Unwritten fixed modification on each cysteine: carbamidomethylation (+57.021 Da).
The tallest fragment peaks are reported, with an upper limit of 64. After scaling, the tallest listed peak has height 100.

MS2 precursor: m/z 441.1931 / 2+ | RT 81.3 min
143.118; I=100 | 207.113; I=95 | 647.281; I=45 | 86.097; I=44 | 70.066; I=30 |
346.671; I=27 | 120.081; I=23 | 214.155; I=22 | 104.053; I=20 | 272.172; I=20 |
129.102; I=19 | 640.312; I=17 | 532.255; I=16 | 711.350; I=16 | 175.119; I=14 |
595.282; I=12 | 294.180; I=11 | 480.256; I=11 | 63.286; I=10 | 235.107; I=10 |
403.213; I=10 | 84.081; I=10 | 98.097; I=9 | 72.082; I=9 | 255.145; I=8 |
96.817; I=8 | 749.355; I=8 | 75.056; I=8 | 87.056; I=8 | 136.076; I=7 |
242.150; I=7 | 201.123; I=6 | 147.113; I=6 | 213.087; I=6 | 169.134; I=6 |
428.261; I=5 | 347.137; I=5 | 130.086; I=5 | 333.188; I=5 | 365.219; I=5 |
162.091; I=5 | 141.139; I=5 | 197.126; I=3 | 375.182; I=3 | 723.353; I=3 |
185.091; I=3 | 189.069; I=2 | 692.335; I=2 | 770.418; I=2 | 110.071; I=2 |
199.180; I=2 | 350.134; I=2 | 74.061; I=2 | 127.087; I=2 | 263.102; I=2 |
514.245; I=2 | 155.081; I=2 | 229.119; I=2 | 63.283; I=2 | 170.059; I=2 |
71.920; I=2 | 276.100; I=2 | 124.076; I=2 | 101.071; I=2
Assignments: 70.066 -> immonium P, 104.053 -> immonium M, 120.081 -> immonium F, 175.119 -> y1+, 207.113 -> a2+, 235.107 -> b2+, 255.145 -> y2-NH3+, 272.172 -> y2+, 350.134 -> b3+, 403.213 -> y3+, 514.245 -> y4-H2O+, 532.255 -> y4+, 647.281 -> y5+
Best hit: SFDEMPR - 0.99
Elemental formula: C37H56N10O13S
Monoisotopic mass: 880.3749 Da
Explained intensity: 39%
Cleavages seen: 5 of 6
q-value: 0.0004
Observed mass: 880.372 Da

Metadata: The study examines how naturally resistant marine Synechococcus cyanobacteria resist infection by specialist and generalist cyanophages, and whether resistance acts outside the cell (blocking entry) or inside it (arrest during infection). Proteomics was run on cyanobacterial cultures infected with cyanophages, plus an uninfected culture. Experimental condition: organism: Synechococcus; treatment: uninfected. The protease here was trypsin. Fragmentation by HCD; spectra measured on Q Exactive.